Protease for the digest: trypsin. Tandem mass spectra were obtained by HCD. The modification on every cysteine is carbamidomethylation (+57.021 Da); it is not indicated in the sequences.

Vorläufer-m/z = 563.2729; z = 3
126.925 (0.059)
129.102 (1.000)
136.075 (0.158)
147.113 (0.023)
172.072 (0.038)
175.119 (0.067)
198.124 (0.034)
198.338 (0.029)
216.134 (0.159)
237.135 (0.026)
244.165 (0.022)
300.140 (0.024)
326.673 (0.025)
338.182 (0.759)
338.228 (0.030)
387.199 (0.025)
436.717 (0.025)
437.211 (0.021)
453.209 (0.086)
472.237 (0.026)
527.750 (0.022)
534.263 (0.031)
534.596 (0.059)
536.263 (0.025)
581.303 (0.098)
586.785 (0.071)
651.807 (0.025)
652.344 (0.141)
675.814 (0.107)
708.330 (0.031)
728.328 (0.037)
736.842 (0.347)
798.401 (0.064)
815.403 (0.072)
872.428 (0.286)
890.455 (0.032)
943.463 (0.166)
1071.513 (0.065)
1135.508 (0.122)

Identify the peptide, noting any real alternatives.
  SKGNETQAGYAKDYR 99%

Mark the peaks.
136.075 imm Y
172.072 GN internal
175.119 y1+
198.124 b2-H2O+
216.134 b2+
300.140 b6-H2O++
326.673 y5++
338.182 y2+
387.199 b4+
436.717 y7++
437.211 b9++
453.209 y3+
472.237 y8++
527.750 y9-NH3++
534.263 y14+++
534.596 y14+++ isotope
536.263 y9++
581.303 y4+
586.785 y10++
652.344 y5+
675.814 b13++
708.330 y12++
736.842 y13++
815.403 y6+
872.428 y7+
943.463 y8+
1071.513 y9+